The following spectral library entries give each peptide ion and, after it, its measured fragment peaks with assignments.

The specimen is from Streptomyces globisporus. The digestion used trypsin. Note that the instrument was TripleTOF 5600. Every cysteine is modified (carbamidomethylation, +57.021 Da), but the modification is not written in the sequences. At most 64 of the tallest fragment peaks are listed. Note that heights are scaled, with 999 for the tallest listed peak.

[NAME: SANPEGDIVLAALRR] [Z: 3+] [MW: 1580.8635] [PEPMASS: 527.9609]
MZ,Abund,Annotation
60.046,47,imm S
72.082,32,imm V
86.098,77,imm L/I
120.084,26,
129.108,17,
131.082,228,a2
139.125,42,
143.117,21,
145.096,23,
159.078,219,b2
173.091,254,
175.120,105,y1
199.109,41,int(PE-CO)
221.132,18,
226.120,38,
227.104,44,int(PE)
245.122,22,a3
273.113,36,
313.269,17,
350.238,18,y6++
369.186,20,
371.229,34,
399.148,35,
399.158,18,
399.771,27,y7++
437.257,169,y12+++
437.273,72,
456.309,78,y8++
456.323,40,
463.922,75,
475.271,150,y13+++
486.315,20,
498.314,17,y4-NH3
542.334,148,y10++
606.850,73,
606.862,55,y11++
606.879,45,
611.851,46,
653.314,16,
655.380,999,y12++
667.334,23,
667.354,42,
698.456,41,
698.477,18,
703.895,26,y13-NH3++
712.392,203,
712.412,213,y13++
717.903,28,
753.382,53,
753.401,129,
753.425,48,
798.534,27,y7
1194.634,57,
1194.714,49,y11-H2O
1194.746,19,
1291.682,31,
1291.706,20,
1291.722,26,
1309.821,19,
1409.754,18,
1410.757,26,
1410.782,31,
1481.853,39,
1580.811,34,
Est. probability: 0.99